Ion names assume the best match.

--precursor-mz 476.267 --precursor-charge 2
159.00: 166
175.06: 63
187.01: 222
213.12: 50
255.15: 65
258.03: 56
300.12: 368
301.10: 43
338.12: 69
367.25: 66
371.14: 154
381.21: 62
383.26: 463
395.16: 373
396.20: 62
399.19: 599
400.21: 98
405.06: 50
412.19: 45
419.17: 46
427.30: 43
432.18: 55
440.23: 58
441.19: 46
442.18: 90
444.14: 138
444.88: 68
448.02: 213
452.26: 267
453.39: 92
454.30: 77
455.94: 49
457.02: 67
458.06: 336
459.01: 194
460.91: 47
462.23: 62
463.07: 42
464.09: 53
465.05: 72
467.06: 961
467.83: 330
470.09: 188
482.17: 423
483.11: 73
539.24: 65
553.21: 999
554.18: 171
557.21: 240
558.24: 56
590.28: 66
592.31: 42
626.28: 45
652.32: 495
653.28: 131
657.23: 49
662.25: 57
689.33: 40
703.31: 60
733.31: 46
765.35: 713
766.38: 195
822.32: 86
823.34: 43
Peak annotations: 175.06 y1, 338.12 y2, 395.16 y3, 482.17 y4, 553.21 y5, 652.32 y6, 765.35 y7, 383.26 y7²⁺, 187.01 b2, 300.12 b3, 399.19 b4, 470.09 b5, 557.21 b6, 464.09 y4-H2O, 381.21 b4-H2O, 452.26 b5-H2O, 539.24 b6-H2O, 159.00 a2, 467.06 p-H2O²⁺, 396.20 y3 isotope, 400.21 b4 isotope, 453.39 b5-H2O isotope, 483.11 y4 isotope, 554.18 y5 isotope, 558.24 b6 isotope, 653.28 y6 isotope, 766.38 y7 isotope
Candidate: SVLVASGYR, probability 99%
Elemental formula: C42H70N12O13
Monoisotopic mass: 950.5185 Da
Matched intensity: 71%
Cleavages seen: 7 of 8
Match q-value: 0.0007
Neutral mass: 950.519 Da
Termini: one end was not made by the enzyme
Order not shown by the fragments: S1-V2

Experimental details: Recorded for this sample: run type: standard; material: synthetic tryptic peptide pool. The measurements used Orbitrap Fusion ETD as the mass spectrometer and CID for fragmentation. The fragment scans are low resolution (about ±0.5 m/z). Sample: chemically synthesised peptides.